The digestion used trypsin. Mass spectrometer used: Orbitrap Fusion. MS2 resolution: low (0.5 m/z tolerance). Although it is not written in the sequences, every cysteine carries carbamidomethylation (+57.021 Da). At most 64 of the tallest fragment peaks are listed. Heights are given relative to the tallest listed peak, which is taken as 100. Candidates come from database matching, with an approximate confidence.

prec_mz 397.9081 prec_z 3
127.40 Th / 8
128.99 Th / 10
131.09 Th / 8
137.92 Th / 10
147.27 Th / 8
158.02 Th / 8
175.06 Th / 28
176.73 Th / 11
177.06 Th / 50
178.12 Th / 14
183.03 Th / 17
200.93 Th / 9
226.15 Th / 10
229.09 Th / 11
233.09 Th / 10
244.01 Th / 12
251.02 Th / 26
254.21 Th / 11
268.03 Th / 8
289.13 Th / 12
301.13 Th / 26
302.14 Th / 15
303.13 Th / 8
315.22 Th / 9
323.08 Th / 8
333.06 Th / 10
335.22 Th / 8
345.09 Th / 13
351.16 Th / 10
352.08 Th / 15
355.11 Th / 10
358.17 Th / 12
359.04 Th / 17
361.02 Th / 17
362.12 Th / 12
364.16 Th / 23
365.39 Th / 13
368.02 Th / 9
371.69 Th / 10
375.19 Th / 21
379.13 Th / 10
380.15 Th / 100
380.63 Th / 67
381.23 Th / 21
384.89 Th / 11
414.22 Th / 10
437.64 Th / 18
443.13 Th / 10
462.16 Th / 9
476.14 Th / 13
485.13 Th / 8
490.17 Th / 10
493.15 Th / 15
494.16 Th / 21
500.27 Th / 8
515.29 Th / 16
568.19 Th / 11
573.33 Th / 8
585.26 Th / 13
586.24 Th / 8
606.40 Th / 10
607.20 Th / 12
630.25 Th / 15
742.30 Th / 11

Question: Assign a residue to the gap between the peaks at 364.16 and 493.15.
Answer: gap=128.99; residue=glutamate (E); residue mass=129.04

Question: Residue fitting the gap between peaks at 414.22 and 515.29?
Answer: Here the gap is 101.07, a match for threonine (T) with its residue mass of 101.05.

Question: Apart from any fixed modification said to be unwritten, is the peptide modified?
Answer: No.

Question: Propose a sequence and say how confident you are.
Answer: LHLELATIGPK (99%)

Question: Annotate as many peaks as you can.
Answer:
mz,ion
128.99,y1-H2O
233.09,b2-H2O
251.02,b2
301.13,y3
364.16,b3
380.63,b7-H2O(2+)
414.22,y4
493.15,b4
515.29,y5
606.40,b5